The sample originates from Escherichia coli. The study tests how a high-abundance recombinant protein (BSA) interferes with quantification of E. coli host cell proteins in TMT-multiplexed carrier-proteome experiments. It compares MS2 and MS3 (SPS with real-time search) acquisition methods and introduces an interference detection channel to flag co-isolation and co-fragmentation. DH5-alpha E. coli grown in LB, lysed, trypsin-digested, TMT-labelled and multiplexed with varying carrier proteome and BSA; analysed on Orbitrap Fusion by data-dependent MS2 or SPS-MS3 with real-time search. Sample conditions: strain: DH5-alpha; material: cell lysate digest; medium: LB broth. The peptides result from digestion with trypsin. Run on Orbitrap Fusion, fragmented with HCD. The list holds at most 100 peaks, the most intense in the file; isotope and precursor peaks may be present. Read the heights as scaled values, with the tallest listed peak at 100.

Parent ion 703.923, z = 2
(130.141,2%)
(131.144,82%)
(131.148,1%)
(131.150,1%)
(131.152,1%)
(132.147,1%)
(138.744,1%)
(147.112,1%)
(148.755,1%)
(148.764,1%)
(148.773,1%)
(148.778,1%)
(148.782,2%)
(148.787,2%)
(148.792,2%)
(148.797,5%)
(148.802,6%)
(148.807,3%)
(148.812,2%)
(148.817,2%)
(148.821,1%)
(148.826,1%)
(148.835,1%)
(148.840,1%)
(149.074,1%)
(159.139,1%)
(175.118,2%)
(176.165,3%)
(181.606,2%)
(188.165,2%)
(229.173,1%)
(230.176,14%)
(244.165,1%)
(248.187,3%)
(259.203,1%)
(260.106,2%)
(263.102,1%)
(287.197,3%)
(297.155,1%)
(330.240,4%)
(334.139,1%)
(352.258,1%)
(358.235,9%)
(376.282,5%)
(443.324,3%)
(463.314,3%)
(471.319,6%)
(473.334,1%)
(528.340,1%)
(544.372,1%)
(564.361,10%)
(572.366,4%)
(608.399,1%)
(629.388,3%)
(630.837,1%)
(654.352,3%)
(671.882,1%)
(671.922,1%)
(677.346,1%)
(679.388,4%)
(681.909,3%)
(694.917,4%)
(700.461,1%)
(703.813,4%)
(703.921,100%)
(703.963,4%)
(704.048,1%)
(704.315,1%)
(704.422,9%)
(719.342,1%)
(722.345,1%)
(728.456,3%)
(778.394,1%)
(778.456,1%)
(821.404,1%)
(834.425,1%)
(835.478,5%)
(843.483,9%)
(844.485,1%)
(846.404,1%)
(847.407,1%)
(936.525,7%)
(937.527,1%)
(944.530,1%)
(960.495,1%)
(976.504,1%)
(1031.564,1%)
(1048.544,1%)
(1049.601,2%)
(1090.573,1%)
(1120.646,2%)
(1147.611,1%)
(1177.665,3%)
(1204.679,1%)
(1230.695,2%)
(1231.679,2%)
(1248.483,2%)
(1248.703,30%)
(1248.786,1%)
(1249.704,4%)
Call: [TMT6plex]-GAITGVDTSK[TMT6plex] (99%)
Modified residues: a TMT 6/10/11-plex tag on the N-terminus and a TMT 6/10/11-plex tag on K10
Chemical formula: C55[13C]8H109N13[15N]2O20
Explained intensity: 64%
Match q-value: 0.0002
From protein: Uncharacterized lipoprotein YdcL (ydcL, P64452)
Protein positions: 124-133
Observed mass: 1405.831 Da
Order not shown by the fragments: none
Assigned peaks: y1 at 376.282, y2 at 463.314, y3 at 564.361, y4 at 679.388, y5 at 778.456, y6 at 835.478, y7 at 936.525, y8 at 1049.601, y9 at 1120.646, b1 at 287.197, b2 at 358.235, b3 at 471.319, b4 at 572.366, b5 at 629.388, b6 at 728.456, b7 at 843.483, b8 at 944.530, b9 at 1031.564, a1 at 259.203, a2 at 330.240, a3 at 443.324, a4 at 544.372, a6 at 700.461, parent-H2O++ at 694.917, parent++ at 703.921, tag reporter at 130.141, tag reporter at 131.144, tag reporter at 131.148, tag reporter at 131.150, tag reporter at 131.152, b7 M+1 at 844.485, y7 M+1 at 937.527